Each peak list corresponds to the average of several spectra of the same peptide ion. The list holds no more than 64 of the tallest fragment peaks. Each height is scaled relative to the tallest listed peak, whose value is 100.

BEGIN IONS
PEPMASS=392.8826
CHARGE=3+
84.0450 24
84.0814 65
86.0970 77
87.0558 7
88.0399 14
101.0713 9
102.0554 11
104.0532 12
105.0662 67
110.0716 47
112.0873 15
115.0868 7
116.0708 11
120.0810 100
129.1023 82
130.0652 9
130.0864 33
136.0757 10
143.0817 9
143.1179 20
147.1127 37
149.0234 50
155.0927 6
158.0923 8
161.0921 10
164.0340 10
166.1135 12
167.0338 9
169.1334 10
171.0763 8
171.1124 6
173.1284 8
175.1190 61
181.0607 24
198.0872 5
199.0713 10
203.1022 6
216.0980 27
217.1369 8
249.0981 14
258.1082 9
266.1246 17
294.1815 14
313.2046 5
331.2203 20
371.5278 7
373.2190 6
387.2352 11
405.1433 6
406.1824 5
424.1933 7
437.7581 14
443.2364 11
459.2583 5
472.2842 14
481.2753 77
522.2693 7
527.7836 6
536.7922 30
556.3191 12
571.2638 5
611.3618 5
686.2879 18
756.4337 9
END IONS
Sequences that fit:
1. SQSTSLIERR (confidence 0.99)
Chemical formula: C47H85N17O18
Monoisotopic mass: 1175.6258 Da
Matched intensity: 35%
Species: Escherichia coli
Stretches of unproven order: S1-Q2, S5-E8
Fragment assignments:
mz,ion
175.1190,y1+ +R
331.2203,y2+ +R
166.1135,y2++
387.2352,y6++
437.7581,y7++ +T
481.2753,y8++ +S
216.0980,b2+ +SQ
158.0923,y1-NH3+
313.2046,y2-H2O+
443.2364,y3-NH3+
556.3191,y4-NH3+
756.4337,y6-NH3+
536.7922,y9-NH3++
198.0872,b2-H2O+
199.0713,b2-NH3+
84.0450,imm. E-H2O
86.0970,imm. L/I
101.0713,imm. Q
102.0554,imm. E
112.0873,imm. R-NH3

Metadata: Sample species: Escherichia coli. Fragmentation was carried out by HCD.